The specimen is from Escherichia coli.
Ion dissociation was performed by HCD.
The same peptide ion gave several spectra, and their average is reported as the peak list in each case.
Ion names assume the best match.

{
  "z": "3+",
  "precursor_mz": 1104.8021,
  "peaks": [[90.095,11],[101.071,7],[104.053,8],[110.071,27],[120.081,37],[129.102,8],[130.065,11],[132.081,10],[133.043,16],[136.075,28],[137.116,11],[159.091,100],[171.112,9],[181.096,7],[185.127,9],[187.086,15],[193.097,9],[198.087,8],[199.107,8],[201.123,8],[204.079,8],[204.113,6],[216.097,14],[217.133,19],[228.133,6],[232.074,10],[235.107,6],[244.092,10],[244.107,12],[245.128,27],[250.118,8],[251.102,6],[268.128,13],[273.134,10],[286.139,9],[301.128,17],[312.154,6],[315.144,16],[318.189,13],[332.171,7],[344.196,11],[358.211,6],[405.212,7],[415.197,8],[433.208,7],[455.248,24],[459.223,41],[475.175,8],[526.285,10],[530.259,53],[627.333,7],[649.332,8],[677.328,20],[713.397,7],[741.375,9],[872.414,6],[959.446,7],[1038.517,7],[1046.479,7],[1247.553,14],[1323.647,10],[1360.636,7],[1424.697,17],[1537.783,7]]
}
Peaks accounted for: 101.071 = a2, 104.053 = imm. M, 110.071 = imm. H, 120.081 = imm. F, 133.043 = imm. C(cam), 136.075 = imm. Y, 159.091 = imm. W, 216.097 = y3-NH3^2+, 268.128 = int(PTS-H2O), 286.139 = int(PTS), 315.144 = b3, 433.208 = y7^2+, 475.175 = b4, 677.328 = y12^2+
Call: AGWC[Carbamidomethyl]ADYNEPTSF[Deamidated]LNTMLSNSSMNTAHYK[Deamidated] (prob. 60%)